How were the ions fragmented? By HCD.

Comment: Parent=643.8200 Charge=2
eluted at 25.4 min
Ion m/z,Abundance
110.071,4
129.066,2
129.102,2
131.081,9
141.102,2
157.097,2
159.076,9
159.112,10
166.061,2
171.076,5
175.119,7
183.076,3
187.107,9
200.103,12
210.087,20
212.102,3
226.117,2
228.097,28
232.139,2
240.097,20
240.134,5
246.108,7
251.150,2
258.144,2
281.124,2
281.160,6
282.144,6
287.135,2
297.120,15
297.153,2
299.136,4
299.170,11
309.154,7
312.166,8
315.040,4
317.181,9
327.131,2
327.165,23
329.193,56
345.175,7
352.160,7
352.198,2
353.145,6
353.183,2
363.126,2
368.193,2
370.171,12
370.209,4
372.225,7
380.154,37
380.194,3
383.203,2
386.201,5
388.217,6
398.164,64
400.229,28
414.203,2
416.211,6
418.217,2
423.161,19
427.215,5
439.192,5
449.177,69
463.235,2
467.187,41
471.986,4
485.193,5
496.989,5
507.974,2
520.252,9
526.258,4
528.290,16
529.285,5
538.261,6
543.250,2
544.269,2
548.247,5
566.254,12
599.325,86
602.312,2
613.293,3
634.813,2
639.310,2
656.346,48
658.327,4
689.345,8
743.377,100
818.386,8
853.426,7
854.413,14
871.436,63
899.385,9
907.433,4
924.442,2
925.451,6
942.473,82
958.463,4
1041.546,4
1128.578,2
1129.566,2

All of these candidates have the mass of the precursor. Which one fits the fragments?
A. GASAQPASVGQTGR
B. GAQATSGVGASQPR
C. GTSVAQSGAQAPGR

Answer: C

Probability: 0.90
Fragment ions:
| m/z | ion |
|---|---|
| 175.119 | y(1) |
| 232.139 | y(2) |
| 329.193 | y(3) |
| 400.229 | y(4) |
| 528.290 | y(5) |
| 599.325 | y(6) |
| 656.346 | y(7) |
| 743.377 | y(8) |
| 871.436 | y(9) |
| 942.473 | y(10) |
| 1041.546 | y(11) |
| 1128.578 | y(12) |
| 159.076 | b(2) |
| 246.108 | b(3) |
| 345.175 | b(4) |
| 416.211 | b(5) |
| 544.269 | b(6) |
| 958.463 | b(11) |
| 312.166 | y(3)-NH3 |
| 383.203 | y(4)-NH3 |
| 853.426 | y(9)-H2O |
| 854.413 | y(9)-NH3 |
| 427.215 | y(9)-H2O²⁺ |
| 925.451 | y(10)-NH3 |
| 228.097 | b(3)-H2O |
| 327.165 | b(4)-H2O |
| 526.258 | b(6)-H2O |
| 613.293 | b(7)-H2O |
| 131.081 | a(2) |
| 317.181 | a(4) |
| 388.217 | a(5) |
| 634.813 | prec-H2O²⁺ |
| 129.066 | GA internal |
| 159.112 | SV-CO internal |
| 187.107 | SV internal |
| 200.103 | AQ internal |
| 226.117 | APG internal |
| 240.134 | SVA-H2O internal |
| 258.144 | SVA internal |
| 287.135 | AQS internal |
| 297.153 | QAP internal |
| 299.170 | VAQ internal |
| 368.193 | AQAP internal |
| 386.201 | SVAQ internal |